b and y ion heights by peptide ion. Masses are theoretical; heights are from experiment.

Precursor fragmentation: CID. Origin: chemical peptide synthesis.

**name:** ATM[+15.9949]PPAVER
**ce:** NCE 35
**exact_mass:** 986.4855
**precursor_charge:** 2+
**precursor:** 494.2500
173.092 2 b(2)
175.119 1 y(1)
286.164 2 y(5)++
304.162 2 y(2)
320.127 13 b(3)
334.690 2 y(6)++
403.230 1 y(3)
408.208 88 y(7)++
417.180 1 b(4)
458.731 5 y(8)++
571.320 4 y(5)
585.270 1 b(6)
668.373 100 y(6)
684.339 2 b(7)
815.408 5 y(7)
$$$$

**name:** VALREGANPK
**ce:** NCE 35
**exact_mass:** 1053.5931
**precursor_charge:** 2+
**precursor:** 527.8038
171.113 3 b(2)
244.166 33 y(2)
313.685 3 b(6)++
349.203 7 b(7)++
358.208 7 y(3)
406.225 3 b(8)++
429.246 7 y(4)
440.298 13 b(4)
442.751 30 y(8)++
454.751 7 b(9)++
478.270 10 y(9)++
486.267 13 y(5)
569.341 13 b(5)
615.310 10 y(6)
626.362 7 b(6)
697.399 20 b(7)
811.442 100 b(8)
884.495 7 y(8)
908.495 17 b(9)
$$$$

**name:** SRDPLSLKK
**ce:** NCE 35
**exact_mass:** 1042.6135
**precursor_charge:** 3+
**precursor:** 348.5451
147.113 6 y(1)
228.614 4 b(4)++
238.166 11 y(4)++
244.140 3 b(2)
275.208 6 y(2)
285.156 12 b(5)++
294.708 2 y(5)++
328.672 9 b(6)++
343.234 29 y(6)++
359.167 100 b(3)
388.292 10 y(3)
400.747 2 y(7)++
449.261 14 b(8)++
456.220 43 b(4)
475.324 96 y(4)
478.798 2 y(8)++
569.304 6 b(5)
588.408 5 y(5)
769.420 1 b(7)
$$$$

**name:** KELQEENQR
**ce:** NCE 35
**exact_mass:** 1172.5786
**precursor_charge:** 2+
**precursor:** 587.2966
175.119 1 y(1)
258.145 13 b(2)
303.178 4 y(2)
371.229 13 b(3)
417.220 36 y(3)
499.287 6 b(4)
500.241 4 b(8)++
523.249 2 y(8)++
546.263 36 y(4)
628.330 7 b(5)
675.306 57 y(5)
757.373 18 b(6)
803.364 37 y(6)
871.416 4 b(7)
916.448 100 y(7)
999.474 10 b(8)
1045.491 61 y(8)
$$$$

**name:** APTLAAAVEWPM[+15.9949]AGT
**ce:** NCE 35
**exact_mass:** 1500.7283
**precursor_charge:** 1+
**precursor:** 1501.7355
454.266 2 b(5)
492.212 7 y(5)
525.303 5 b(6)
596.340 6 b(7)
678.292 19 y(6)
695.409 12 b(8)
807.334 4 y(7)
824.451 25 b(9)
906.403 5 y(8)
977.440 3 y(9)
1010.531 100 b(10)
1048.477 2 y(10)
1107.583 4 b(11)
1119.514 1 y(11)
1232.598 1 y(12)
1254.619 5 b(12)
1325.656 28 b(13)
1382.677 20 b(14)
$$$$

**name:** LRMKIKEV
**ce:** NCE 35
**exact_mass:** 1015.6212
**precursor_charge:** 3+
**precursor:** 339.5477
118.086 16 y(1)
244.658 26 y(4)++
265.168 13 b(4)++
270.192 29 b(2)
308.705 6 y(5)++
321.710 32 b(5)++
374.225 6 y(6)++
375.224 23 y(3)
385.757 81 b(6)++
401.233 13 b(3)
450.278 100 b(7)++
452.276 13 y(7)++
488.308 26 y(4)
529.328 23 b(4)
642.412 6 b(5)
$$$$

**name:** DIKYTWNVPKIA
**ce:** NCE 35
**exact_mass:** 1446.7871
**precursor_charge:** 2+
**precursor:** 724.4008
229.118 2 b(2)
321.203 2 y(6)++
331.234 2 y(3)
357.213 2 b(3)
428.287 34 y(4)
510.761 1 b(8)++
520.277 9 b(4)
527.355 8 y(5)
610.345 31 y(10)++
621.324 5 b(5)
623.335 15 b(10)++
641.398 5 y(6)
666.887 36 y(11)++
679.877 100 b(11)++
807.404 5 b(6)
827.477 6 y(7)
921.446 3 b(7)
928.525 15 y(8)
1020.515 34 b(8)
1091.588 20 y(9)
1117.568 2 b(9)
1219.683 3 y(10)
1245.663 4 b(10)
$$$$

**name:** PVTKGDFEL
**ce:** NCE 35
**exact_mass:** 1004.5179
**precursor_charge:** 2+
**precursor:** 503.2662
197.128 17 b(2)
261.145 2 y(2)
298.176 3 b(3)
299.663 2 b(6)++
373.198 4 b(7)++
408.213 4 y(3)
426.271 3 b(4)
437.719 100 b(8)++
580.261 3 y(5)
598.320 9 b(6)
708.356 4 y(6)
745.388 13 b(7)
809.404 77 y(7)
874.430 39 b(8)
908.472 9 y(8)
$$$$

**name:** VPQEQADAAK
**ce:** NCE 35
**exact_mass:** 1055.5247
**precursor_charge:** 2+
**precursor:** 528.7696
197.128 2 b(2)
289.187 6 y(3)
404.214 2 y(4)
430.709 4 y(8)++
454.230 2 b(4)
475.251 3 y(5)
479.235 100 y(9)++
603.310 3 y(6)
732.352 7 y(7)
768.352 7 b(7)
860.411 10 y(8)
910.427 2 b(9)
957.464 2 y(9)
$$$$

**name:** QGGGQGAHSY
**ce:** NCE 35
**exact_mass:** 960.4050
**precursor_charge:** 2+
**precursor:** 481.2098
182.081 7 y(1)
186.087 5 b(2)
243.109 8 b(3)
269.113 16 y(2)
300.130 14 b(4)
331.648 5 y(6)++
347.157 1 b(8)++
360.159 2 y(7)++
388.670 9 y(8)++
390.673 11 b(9)++
406.172 54 y(3)
428.189 4 b(5)
534.231 100 y(5)
556.247 5 b(7)
662.289 5 y(6)
693.306 3 b(8)
719.311 2 y(7)
776.332 7 y(8)
833.354 3 y(9)
$$$$